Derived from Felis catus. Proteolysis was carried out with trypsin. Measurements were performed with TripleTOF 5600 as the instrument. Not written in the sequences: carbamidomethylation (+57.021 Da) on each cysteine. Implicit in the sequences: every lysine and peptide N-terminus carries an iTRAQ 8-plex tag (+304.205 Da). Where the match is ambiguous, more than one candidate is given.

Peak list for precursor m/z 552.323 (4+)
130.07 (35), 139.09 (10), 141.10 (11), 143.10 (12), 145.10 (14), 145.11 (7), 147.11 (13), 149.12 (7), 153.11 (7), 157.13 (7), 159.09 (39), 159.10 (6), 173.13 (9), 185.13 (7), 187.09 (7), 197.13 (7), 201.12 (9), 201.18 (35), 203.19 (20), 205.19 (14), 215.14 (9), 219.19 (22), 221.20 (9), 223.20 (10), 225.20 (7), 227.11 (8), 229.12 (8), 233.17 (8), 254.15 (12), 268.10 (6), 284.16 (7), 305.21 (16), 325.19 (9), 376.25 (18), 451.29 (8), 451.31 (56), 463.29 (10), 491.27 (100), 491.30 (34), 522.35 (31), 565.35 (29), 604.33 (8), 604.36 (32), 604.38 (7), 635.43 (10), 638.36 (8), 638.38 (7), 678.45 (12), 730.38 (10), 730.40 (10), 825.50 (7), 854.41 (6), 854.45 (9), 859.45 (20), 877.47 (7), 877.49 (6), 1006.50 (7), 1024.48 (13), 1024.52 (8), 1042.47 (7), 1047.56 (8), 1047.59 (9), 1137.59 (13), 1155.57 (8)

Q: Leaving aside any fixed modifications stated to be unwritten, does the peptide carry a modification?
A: No modifications to list.

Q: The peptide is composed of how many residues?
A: 13 amino acid residues.

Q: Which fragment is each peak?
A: 159.09 = imm W; 305.21 = intact tag; 451.31 = y1; 463.29 = a1; 491.30 = b1; 565.35 = y2; 638.36 = b2; 678.45 = y3; 825.50 = y4; 854.45 = b4; 1024.52 = b6-H2O; 1137.59 = b7-H2O

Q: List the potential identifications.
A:
- WFTDTSIILFLNK [0.99]

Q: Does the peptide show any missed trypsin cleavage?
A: No missed sites.

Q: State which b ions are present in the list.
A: b1, b2 and b4.

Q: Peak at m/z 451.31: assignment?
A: The signal at m/z 451.31 corresponds to y1, namely the last residue (K), charge 1+.

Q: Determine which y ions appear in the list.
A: y1, y2, y3 and y4.